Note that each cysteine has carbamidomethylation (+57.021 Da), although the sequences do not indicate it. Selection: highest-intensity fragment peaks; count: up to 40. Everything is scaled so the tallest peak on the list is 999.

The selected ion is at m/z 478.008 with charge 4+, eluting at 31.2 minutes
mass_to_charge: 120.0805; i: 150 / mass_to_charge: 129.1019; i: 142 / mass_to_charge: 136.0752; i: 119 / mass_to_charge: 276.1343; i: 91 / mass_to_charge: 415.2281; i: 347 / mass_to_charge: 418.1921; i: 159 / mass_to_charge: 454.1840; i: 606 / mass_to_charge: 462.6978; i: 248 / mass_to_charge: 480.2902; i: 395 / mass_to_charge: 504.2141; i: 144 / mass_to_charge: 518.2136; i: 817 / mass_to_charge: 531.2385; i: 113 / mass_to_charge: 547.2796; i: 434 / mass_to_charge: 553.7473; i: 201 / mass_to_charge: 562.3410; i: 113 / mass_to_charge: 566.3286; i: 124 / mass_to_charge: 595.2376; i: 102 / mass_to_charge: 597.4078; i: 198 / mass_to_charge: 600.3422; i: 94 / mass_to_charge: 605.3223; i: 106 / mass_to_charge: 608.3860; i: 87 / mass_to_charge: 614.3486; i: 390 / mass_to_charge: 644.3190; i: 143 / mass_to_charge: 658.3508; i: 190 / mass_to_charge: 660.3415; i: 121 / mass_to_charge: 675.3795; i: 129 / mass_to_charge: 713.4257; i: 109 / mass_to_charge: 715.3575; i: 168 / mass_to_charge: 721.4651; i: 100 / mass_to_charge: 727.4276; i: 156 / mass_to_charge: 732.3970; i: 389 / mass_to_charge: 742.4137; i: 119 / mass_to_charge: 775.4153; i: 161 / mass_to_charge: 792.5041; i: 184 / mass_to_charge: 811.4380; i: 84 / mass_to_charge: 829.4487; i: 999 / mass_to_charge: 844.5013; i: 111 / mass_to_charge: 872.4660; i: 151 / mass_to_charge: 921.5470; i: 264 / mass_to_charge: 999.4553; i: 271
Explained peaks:
480.2902 y4
608.3860 y5
721.4651 y6
792.5041 y7
921.5470 y8
276.1343 b3
715.3575 b13++
129.1019 y1-H2O
566.3286 y10-NH3++
120.0805 imm. F
Likeliest peptide: GAFQELDQVEALKPHVK
Chance of being right: 0.90
Other candidates: none close
PTMs: none
Formula: C86H137N23O26
Theoretical neutral mass: 1908.0105 Da
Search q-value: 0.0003
Protein match: 2-hydroxyacyl-CoA lyase (PPAR00522_LOCUS4800, A0A7S0UUS4)
Residues: 678-694
Residues whose order the peaks leave open: G1-F3, Q4-V9, P14-K17

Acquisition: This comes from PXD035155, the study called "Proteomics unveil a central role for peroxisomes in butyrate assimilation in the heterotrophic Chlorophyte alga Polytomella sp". Source organism: Polytomella sp. SAG 198.80. Sample conditions: strain: SAG 198.80; material: cells; medium: HBP medium with butyrate (1 gC/L); time: exponential growth phase. The proteins underwent trypsin digestion. The mass spectrometer used for acquisition was Q Exactive HF.